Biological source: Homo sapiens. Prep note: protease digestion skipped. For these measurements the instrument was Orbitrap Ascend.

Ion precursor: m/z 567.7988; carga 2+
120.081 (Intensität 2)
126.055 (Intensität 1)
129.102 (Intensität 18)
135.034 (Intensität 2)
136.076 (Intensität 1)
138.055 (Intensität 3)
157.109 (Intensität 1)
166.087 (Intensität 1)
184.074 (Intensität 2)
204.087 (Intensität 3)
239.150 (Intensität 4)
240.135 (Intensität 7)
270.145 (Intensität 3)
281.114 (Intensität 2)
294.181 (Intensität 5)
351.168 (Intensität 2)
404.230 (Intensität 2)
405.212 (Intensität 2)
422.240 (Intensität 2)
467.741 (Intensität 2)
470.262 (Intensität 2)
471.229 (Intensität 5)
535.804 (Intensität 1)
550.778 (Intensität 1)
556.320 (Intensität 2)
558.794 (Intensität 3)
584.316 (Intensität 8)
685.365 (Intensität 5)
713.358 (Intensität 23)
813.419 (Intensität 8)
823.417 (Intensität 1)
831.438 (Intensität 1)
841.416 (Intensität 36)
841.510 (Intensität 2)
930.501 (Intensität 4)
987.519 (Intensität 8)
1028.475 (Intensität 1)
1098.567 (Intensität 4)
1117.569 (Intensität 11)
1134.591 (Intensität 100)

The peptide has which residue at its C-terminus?
Phenylalanine (F).

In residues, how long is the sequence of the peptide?
The peptide is 9 residues long.

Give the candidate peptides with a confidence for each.
1. RQGELEQKF (confident)

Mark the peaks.
120.081 (immonium F), 166.087 (y1), 294.181 (y2), 404.230 (y3-H2O), 405.212 (y3-NH3), 422.240 (y3), 471.229 (b4), 556.320 (a5), 558.794 (precursor-H2O++), 584.316 (b5), 685.365 (a6), 713.358 (b6), 813.419 (a7), 841.416 (b7), 1134.591 (precursor)

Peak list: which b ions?
b4, b5, b6 and b7.

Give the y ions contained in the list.
y1, y2 and y3.